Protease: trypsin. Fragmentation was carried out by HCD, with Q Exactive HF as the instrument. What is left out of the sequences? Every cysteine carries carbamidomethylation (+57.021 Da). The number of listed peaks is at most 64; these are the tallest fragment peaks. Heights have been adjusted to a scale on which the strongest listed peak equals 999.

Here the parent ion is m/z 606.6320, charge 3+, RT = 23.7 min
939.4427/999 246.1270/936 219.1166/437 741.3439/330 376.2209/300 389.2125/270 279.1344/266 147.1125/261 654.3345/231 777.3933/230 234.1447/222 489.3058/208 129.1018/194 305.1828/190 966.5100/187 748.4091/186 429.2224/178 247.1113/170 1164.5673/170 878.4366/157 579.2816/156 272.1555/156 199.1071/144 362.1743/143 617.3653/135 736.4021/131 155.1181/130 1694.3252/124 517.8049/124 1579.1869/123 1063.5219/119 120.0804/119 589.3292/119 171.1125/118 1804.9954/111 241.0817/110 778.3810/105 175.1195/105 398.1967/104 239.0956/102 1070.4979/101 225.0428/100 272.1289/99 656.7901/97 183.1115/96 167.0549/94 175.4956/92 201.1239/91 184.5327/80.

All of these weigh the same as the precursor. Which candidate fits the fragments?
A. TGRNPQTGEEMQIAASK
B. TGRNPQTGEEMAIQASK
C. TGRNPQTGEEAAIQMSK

Final answer: A, TGRNPQTGEEMQIAASK. Ion types: b and y; matched: 12 for A, 10 for B and 8 for C.

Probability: 99%
Identified fragments:
376.2209 → y4
147.1125 → y1
654.3345 → b6
234.1447 → y2
489.3058 → y5
129.1018 → y1-H2O
305.1828 → y3
748.4091 → y7
429.2224 → b4
1164.5673 → y11
617.3653 → y6
1063.5219 → y10
398.1967 → b8-NH3++
1070.4979 → b10
656.7901 → b12-NH3++